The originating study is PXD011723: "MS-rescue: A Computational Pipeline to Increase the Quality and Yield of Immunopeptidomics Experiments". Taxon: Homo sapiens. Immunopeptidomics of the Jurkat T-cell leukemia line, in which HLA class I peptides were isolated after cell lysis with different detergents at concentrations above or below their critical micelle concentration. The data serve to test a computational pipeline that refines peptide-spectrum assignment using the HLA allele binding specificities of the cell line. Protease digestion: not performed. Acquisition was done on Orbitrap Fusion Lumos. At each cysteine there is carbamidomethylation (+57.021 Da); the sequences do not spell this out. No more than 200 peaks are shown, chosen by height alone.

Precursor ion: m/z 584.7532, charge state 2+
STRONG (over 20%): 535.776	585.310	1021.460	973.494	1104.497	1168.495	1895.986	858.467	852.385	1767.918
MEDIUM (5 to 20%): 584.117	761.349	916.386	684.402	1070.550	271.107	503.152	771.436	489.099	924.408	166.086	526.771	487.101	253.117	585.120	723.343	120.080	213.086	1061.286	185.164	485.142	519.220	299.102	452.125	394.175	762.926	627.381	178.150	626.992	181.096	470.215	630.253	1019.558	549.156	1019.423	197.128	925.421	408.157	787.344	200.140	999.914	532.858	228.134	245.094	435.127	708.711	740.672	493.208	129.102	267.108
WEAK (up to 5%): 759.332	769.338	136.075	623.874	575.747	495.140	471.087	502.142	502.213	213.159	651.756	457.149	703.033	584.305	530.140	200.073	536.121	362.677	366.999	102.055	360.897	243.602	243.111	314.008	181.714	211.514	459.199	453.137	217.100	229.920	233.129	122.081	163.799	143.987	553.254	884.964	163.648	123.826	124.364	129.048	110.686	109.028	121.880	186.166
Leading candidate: M[+15.9949]PYLEHESF
Estimated confidence: 99%
Other contenders: none
Mods: oxidation on M1
Error: +1.0 ppm
Matched intensity: 26%
Protein match: Cell division cycle 7-related protein kinase (CDC7, O00311)
Position in protein: 134-142
Protein's organism: Homo sapiens
Order not shown by the fragments: L4-E5
Fragment ions: 166.09 [y1], 253.12 [y2], 519.22 [y4], 761.35 [y6], 924.41 [y7], 1021.46 [y8], 245.09 [b2], 408.16 [b3], 787.34 [b6], 394.18 [b6(2+)], 916.39 [b7], 502.21 [b8(2+)], 630.25 [y5-H2O], 181.10 [b2-CH4SO], 723.34 [b6-CH4SO], 769.34 [b6-H2O], 852.39 [b7-CH4SO], 493.21 [b8-H2O(2+)], 217.10 [a2], 575.75 [precursor-H2O(2+)], 1168.50 [precursor], 102.06 [immonium E], 120.08 [immonium F], 136.08 [immonium Y]
Likely also present: VPDSSGPERIL, charge 2, m/z 585.31; its peaks: 197.13 [b2], 627.38 [y5], 684.40 [y6], 771.44 [y7], 858.47 [y8], 973.49 [y9], 1070.55 [y10]